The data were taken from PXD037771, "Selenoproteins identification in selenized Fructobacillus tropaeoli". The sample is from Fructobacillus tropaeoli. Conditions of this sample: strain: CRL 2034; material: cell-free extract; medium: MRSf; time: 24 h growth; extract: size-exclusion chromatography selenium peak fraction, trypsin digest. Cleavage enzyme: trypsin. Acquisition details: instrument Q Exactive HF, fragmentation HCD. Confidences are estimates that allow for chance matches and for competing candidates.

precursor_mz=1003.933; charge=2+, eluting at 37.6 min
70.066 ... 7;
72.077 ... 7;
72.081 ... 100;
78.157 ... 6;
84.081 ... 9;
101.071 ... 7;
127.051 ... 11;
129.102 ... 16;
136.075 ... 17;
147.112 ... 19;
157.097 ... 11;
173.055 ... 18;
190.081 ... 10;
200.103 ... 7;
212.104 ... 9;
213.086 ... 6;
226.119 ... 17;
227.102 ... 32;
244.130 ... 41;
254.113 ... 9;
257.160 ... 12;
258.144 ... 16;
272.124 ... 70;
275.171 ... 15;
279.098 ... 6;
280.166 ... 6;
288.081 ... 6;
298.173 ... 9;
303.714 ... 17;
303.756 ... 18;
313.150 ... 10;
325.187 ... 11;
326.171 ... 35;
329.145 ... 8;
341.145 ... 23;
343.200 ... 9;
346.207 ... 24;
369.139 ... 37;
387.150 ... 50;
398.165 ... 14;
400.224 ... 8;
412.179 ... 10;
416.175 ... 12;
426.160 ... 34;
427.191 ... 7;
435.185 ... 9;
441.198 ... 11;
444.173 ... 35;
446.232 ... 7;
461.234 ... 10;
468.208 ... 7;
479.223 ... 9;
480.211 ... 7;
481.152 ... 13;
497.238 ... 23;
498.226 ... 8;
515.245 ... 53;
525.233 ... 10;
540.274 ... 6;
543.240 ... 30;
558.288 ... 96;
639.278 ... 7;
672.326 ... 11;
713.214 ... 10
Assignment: N(deam)GVDGVYDSDPNTNPDAQK - 98%
Share of listed intensity explained: 74%
Bond coverage: 11 of 18
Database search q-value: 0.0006
Ion assignments: 147.112 = y1; 275.171 = y2; 346.207 = y3; 461.234 = y4; 558.288 = y5; 672.326 = y6; 173.055 = b2; 272.124 = b3; 387.150 = b4; 444.173 = b5; 543.240 = b6; 129.102 = y1-H2O; 257.160 = y2-H2O; 258.144 = y2-NH3; 540.274 = y5-H2O; 254.113 = b3-H2O; 369.139 = b4-H2O; 426.160 = b5-H2O; 525.233 = b6-H2O; 244.130 = a3; 416.175 = a5; 515.245 = a6; 157.097 = internal GV; 200.103 = internal AQ; 212.104 = internal PN; 213.086 = internal DP; 279.098 = internal YD; 313.150 = internal PNT; 329.145 = internal GVDG; 398.165 = internal NPDA; 412.179 = internal PDAQ; 427.191 = internal PNTN; 435.185 = internal DGVY; 481.152 = internal YDSD; 70.066 = Imm-P; 72.081 = Imm-V; 84.081 = Imm-K-NH3; 101.071 = Imm-Q; 136.075 = Imm-Y